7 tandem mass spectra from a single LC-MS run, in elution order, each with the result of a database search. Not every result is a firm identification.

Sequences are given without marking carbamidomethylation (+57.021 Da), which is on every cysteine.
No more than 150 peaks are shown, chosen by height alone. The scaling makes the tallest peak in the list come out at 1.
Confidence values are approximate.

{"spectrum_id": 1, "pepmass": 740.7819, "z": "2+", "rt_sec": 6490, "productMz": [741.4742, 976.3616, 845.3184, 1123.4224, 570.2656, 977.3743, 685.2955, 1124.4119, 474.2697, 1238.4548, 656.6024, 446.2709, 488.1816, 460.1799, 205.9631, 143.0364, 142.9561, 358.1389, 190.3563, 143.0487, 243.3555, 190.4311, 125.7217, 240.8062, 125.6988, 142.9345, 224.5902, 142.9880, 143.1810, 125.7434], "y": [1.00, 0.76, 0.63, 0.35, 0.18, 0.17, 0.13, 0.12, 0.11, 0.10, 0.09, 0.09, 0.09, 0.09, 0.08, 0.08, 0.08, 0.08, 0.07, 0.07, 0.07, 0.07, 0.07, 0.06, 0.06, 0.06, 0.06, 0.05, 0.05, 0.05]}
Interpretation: GANDFMCDEMER(+6.02)
Estimated confidence: 99%
Peak labels: {"976.36": "y7", "845.32": "y6", "1123.42": "y8", "570.27": "y4", "685.30": "y5", "1238.45": "y9", "488.18": "b5-NH3", "358.14": "b4"}

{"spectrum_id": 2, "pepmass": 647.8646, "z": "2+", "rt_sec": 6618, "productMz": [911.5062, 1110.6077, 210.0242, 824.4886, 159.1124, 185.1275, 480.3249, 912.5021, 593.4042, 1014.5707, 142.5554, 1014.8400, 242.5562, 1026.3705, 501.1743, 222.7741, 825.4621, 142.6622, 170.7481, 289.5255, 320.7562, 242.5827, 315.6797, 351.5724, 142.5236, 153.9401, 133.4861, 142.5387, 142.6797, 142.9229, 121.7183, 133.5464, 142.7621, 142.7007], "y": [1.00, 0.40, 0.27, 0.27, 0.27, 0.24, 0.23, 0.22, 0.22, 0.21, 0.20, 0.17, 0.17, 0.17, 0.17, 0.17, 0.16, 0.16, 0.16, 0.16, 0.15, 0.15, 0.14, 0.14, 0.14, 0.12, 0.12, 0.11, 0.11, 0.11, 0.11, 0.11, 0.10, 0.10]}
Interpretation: LAAQSCALSLVR(+6.02)
Estimated confidence: 85%
Peak labels: {"911.51": "y8", "1110.61": "y10", "824.49": "y7", "185.13": "b2", "480.32": "y4", "912.50": "y8 isotope", "593.40": "y5"}

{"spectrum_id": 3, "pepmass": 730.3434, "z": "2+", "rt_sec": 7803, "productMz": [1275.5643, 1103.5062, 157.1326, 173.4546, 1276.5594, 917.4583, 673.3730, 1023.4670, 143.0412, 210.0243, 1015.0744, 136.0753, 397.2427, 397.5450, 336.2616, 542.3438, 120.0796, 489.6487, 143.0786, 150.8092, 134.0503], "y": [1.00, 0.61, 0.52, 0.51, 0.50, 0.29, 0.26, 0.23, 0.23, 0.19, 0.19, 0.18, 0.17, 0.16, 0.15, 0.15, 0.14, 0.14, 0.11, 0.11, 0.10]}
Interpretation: AIGDGEDEMLFTR(+6.02)
Estimated confidence: 90%
Peak labels: {"1275.56": "y11", "1103.51": "y9", "157.13": "a2", "1276.56": "y11 isotope", "917.46": "y7", "673.37": "y5", "542.34": "y4", "120.08": "Imm-F"}

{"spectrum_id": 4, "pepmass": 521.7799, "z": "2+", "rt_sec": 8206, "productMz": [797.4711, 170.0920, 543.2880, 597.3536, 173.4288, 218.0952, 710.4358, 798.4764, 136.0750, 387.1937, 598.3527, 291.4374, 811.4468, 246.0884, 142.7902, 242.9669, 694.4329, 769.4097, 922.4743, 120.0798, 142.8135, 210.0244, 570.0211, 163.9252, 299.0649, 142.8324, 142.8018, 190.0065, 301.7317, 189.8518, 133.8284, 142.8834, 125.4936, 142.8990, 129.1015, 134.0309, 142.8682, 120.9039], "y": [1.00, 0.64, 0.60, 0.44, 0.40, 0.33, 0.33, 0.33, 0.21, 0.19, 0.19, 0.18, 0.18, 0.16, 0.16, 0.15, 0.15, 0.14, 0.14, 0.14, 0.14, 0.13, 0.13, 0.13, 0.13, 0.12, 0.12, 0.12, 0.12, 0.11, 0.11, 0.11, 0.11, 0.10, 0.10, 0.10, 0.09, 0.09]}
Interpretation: NMSIIDAFK(+4.03)
Estimated confidence: 50%
Peak labels: {"797.47": "y7", "597.35": "y5", "218.10": "a2", "710.44": "y6", "798.48": "y7 isotope", "598.35": "y5 isotope", "246.09": "b2", "120.08": "Imm-F"}

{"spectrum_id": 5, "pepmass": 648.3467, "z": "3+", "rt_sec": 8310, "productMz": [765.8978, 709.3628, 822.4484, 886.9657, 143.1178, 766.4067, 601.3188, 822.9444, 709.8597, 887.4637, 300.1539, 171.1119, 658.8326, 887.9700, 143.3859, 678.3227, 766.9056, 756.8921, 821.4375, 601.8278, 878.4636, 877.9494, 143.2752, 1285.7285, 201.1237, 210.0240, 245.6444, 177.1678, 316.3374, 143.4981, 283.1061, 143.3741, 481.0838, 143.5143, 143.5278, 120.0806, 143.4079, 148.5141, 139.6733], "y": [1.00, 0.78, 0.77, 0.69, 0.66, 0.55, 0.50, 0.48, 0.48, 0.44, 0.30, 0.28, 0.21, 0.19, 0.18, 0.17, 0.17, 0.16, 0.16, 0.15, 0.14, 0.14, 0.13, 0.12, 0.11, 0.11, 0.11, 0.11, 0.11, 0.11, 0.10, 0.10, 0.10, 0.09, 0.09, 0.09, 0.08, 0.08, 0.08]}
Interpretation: GIEILTDMSR(+6.02)PVELSDR(+6.02)
Estimated confidence: 90%
Peak labels: {"765.90": "y13(2+)", "709.36": "y12(2+)", "822.45": "y14(2+)", "886.97": "y15(2+)", "143.12": "a2", "601.32": "y10(2+)", "822.94": "y14(2+) isotope", "709.86": "y12(2+) isotope", "887.46": "y15(2+) isotope", "300.15": "b3", "171.11": "b2", "658.83": "y11(2+)", "887.97": "y15(2+) 2nd isotope", "756.89": "y13-H2O(2+)", "821.44": "y7", "877.95": "y15-H2O(2+)", "201.12": "internal LS"}

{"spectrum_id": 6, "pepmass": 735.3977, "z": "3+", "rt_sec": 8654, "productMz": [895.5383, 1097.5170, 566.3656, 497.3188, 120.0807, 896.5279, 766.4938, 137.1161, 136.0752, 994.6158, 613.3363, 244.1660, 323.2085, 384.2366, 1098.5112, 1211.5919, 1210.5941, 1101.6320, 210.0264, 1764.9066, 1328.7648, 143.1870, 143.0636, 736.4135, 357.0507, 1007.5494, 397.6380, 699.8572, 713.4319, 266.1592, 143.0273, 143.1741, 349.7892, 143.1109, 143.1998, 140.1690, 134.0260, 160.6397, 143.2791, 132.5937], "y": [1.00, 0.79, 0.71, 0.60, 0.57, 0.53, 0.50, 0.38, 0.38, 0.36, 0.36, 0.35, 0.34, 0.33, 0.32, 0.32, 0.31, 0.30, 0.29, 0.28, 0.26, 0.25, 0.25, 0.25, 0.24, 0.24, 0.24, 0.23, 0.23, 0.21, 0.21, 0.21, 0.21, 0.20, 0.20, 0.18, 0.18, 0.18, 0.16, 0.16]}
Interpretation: K(+8.01)LGGTIDDCELVEGLVLTQK(+8.01)
Estimated confidence: 90%
Peak labels: {"895.54": "y8", "1097.52": "b10", "497.32": "y4", "766.49": "y7", "137.12": "y1-H2O", "994.62": "y9", "384.24": "y3", "1098.51": "b10 isotope", "1211.59": "b11 isotope", "1210.59": "b11", "266.16": "y2-NH3"}

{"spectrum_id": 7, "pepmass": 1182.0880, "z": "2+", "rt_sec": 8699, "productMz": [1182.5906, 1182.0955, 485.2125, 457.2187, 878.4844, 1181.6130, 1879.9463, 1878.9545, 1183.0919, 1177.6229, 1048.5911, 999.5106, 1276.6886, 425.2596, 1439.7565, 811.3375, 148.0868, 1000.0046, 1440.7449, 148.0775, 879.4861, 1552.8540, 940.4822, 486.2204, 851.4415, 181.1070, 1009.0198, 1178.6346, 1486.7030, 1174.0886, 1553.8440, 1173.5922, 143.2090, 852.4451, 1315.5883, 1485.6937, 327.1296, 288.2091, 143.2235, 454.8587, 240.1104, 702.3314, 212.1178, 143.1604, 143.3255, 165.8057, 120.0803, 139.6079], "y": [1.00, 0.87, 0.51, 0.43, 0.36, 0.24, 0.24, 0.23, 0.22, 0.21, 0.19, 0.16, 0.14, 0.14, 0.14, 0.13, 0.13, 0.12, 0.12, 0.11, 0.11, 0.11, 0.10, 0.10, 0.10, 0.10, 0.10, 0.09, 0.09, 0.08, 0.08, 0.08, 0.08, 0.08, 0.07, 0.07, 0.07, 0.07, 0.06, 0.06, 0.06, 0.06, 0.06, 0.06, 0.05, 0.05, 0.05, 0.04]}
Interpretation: FEAHPNDLYVEGLPENIPFR(+6.02)
Estimated confidence: 90%
Peak labels: {"485.21": "b4", "457.22": "a4", "878.48": "y7", "1879.95": "y16 isotope", "1878.95": "y16", "1177.62": "y10", "1048.59": "y9", "999.51": "y17-H2O(2+)", "1276.69": "y11", "425.26": "y3", "1439.76": "y12", "811.34": "b7", "1000.00": "y17-H2O(2+) isotope", "879.49": "y7 isotope", "1552.85": "y13", "486.22": "b4 isotope", "1178.63": "y10 isotope", "1486.70": "b13 isotope", "1174.09": "precursor-NH3(2+) isotope", "1553.84": "y13 isotope", "1173.59": "precursor-NH3(2+)", "1315.59": "b11", "1485.69": "b13", "327.13": "internal PND", "120.08": "Imm-F"}

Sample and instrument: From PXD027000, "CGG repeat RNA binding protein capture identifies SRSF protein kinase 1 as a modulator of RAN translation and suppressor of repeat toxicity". Species: Homo sapiens. Cleavage enzyme: trypsin. Instrument and fragmentation method: Orbitrap Fusion, HCD.